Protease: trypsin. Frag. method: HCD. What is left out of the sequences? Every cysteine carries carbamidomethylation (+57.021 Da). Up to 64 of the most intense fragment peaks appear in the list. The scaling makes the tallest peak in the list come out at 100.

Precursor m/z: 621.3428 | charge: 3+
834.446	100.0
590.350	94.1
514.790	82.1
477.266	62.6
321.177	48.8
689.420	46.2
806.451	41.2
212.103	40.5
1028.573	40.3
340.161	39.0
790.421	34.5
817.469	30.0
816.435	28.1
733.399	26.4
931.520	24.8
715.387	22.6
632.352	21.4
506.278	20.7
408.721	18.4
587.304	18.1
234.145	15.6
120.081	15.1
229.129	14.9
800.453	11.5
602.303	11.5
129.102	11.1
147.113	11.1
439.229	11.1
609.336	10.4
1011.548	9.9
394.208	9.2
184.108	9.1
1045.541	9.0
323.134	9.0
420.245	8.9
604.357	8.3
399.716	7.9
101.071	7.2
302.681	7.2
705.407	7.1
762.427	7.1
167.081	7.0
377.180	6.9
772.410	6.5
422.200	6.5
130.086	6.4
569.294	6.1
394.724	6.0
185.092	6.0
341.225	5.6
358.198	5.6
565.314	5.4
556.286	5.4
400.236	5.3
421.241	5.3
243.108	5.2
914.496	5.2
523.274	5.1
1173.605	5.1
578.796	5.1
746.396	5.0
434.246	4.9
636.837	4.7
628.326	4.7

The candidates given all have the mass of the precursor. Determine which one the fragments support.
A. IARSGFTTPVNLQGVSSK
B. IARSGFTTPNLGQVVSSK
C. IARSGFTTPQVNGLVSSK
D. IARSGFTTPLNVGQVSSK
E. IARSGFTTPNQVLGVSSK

The answer is E, IARSGFTTPNQVLGVSSK. Matched b and y ions: 13 for A, 15 for B, 14 for C, 12 for D and 20 for E.

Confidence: 0.99
Interpreted peaks: [(101.071, "imm. Q"), (120.081, "imm. F"), (129.102, "y1-18"), (130.086, "y1-17"), (147.113, "y1"), (184.108, "internal PN-28"), (212.103, "internal PN"), (234.145, "y2"), (243.108, "internal NQ"), (321.177, "y3"), (340.161, "internal PNQ"), (358.198, "b7-18^2"), (400.236, "y8-18^2"), (408.721, "b8-18^2"), (420.245, "y4"), (439.229, "internal PNQV"), (477.266, "y5"), (506.278, "y10-17^2"), (514.790, "y10^2"), (523.274, "b10^2"), (565.314, "y11^2"), (578.796, "b11-17^2"), (587.304, "b11^2"), (590.350, "y6"), (604.357, "a6"), (609.336, "internal PNQVLG"), (628.326, "b12-17^2"), (632.352, "b6"), (636.837, "b12^2"), (689.420, "y7"), (705.407, "a7"), (715.387, "b7-18"), (733.399, "b7"), (762.427, "b15-18^2"), (800.453, "y8-17"), (806.451, "a8"), (816.435, "b8-18"), (817.469, "y8"), (834.446, "b8"), (914.496, "y9-17"), (931.520, "y9"), (1011.548, "y10-17"), (1028.573, "y10"), (1045.541, "b10"), (1173.605, "b11")]